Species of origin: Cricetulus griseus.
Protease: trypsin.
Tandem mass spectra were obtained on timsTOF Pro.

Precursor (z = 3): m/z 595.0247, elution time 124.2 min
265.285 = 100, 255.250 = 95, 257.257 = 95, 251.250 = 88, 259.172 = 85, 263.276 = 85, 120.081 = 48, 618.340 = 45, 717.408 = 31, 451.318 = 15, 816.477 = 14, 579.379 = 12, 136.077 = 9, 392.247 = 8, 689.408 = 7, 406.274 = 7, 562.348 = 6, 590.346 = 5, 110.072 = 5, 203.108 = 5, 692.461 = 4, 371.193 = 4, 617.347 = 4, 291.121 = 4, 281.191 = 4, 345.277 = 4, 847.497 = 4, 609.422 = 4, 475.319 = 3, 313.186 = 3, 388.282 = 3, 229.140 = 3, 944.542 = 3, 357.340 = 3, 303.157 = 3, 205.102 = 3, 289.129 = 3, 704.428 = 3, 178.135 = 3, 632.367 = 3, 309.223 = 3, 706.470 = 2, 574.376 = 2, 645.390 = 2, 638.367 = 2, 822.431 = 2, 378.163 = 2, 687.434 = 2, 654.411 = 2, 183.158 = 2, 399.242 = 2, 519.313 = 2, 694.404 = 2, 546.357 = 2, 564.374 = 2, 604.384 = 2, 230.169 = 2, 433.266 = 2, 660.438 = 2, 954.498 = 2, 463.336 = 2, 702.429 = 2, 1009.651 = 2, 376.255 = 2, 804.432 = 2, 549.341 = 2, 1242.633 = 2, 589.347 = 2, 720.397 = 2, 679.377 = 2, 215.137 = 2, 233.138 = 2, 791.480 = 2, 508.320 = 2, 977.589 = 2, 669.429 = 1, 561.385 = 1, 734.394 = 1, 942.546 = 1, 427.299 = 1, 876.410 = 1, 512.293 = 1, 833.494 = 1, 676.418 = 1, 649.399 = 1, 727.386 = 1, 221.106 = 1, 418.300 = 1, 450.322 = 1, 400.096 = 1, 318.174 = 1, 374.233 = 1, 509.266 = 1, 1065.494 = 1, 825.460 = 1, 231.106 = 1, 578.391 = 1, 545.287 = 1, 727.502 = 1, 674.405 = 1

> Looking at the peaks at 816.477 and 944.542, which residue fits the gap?
The gap is 128.065, which matches glutamine (Q), residue mass 128.059.

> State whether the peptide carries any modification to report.
Yes. Modification list: a TMTpro tag on the N-terminus and a TMTpro tag on K10.

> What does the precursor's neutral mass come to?
Neutral mass: 1782.052 Da; formula: (m/z − 1.00728) × 3.

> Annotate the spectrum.
451.318 y1+
579.379 y2+
692.461 y3+
392.247 b1+
618.340 b3+
717.408 b4+
816.477 b5+
944.542 b6+
562.348 y2-NH3+
590.346 a3+
589.347 precursor-NH3+++
120.081 imm. F

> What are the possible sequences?
* [TMTpro]-SPEVVQFLQK[TMTpro] [99%]

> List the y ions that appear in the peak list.
y1, y2 and y3.

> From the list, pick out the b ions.
b1, b3, b4, b5 and b6.

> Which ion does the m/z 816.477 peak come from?
mz=816.477; ion=b5+; description=the first 5 residues (SPEVV), charge 1+

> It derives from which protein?
LOW QUALITY PROTEIN: regulatory factor X-associated protein isoform X2 (Rfxap, A0A9J7H9W6), residues 224 to 233 (not unique: other genes encoding it, 2).